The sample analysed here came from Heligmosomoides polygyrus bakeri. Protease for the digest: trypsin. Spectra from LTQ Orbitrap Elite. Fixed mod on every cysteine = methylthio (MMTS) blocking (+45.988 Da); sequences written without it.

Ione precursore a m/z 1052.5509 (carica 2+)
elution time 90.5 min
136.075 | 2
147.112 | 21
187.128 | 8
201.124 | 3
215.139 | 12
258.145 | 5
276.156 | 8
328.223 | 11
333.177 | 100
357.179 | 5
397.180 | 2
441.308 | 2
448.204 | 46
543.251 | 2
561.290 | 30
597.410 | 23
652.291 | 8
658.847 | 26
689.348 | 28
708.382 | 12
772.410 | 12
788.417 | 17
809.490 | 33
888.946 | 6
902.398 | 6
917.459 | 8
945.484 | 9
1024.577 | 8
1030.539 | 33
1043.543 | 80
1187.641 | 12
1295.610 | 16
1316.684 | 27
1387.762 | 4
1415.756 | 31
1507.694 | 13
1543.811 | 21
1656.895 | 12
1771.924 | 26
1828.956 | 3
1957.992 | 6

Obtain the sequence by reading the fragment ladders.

Since the precursor at m/z 1052.5509 has charge 2+, its neutral mass is 2103.087 Da.

Here is the y series, read from the C-terminus and starting from water plus a proton (19.018):
y1 147.112: +128.094 = K
y2 276.156: +129.044 = E
y3 333.177: +57.021 = G
y4 448.204: +115.027 = D
y5 561.290: +113.086 = L/I
y6 689.348: +128.058 = Q
y7 788.417: +99.069 = V
y8 917.459: +129.042 = E
y? 1295.610: +378.151 = an open gap
y? 1507.694: +212.084 = a gap that fits D + P (order open)
The whole peptide (MH+) lies 596.40 above the last y ion, matching an open gap

We read the b series from the N-terminus, starting from a proton (1.007):
b2 215.139: +214.132 = a gap that fits L/I + T (order open)
b3 328.223: +113.084 = L/I
b4 441.308: +113.085 = L/I
b5 597.410: +156.102 = R
b7 809.490: +212.080 = a gap that fits D + P (order open)
b9 1024.577: +215.087 = a gap that fits N + T, or Q + S (order open)
b10 1187.641: +163.064 = Y
b11 1316.684: +129.043 = E
b12 1415.756: +99.072 = V
b13 1543.811: +128.055 = Q
b14 1656.895: +113.084 = L/I
b15 1771.924: +115.029 = D
b16 1828.956: +57.032 = G
b17 1957.992: +129.036 = E
Interval from the last b ion to the full peptide (MH+ less H2O): 128.09 = K

These steps get as far as <gap 214.132>LLR<gap 212.080><gap 215.087>YEVQLDGEK, leaving the gaps open. Mass does not tell L from I, so L stands for either.

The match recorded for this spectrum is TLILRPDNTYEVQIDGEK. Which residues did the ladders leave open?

The gap of 214.132 is TL, calculated 214.132.
The gap of 212.080 is PD, calculated 212.080.
The gap of 215.087 is NT, calculated 215.091.
Total: 2103.085 Da calculated, 2103.087 Da from the precursor.

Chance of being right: 0.99
Matched peaks:
* 136.075 = imm. Y
* 147.112 = y1
* 215.139 = b2
* 258.145 = y2-H2O
* 276.156 = y2
* 328.223 = b3
* 333.177 = y3
* 357.179 = EVQ internal
* 441.308 = b4
* 448.204 = y4
* 561.290 = y5
* 597.410 = b5
* 658.847 = b11++
* 689.348 = y6
* 708.382 = b12++
* 772.410 = b13++
* 788.417 = y7
* 809.490 = b7
* 888.946 = y15++
* 917.459 = y8
* 945.484 = y16++
* 1024.577 = b9
* 1043.543 = parent-H2O++
* 1187.641 = b10
* 1295.610 = y11
* 1316.684 = b11
* 1387.762 = a12
* 1415.756 = b12
* 1507.694 = y13
* 1543.811 = b13
* 1656.895 = b14
* 1771.924 = b15
* 1828.956 = b16
* 1957.992 = b17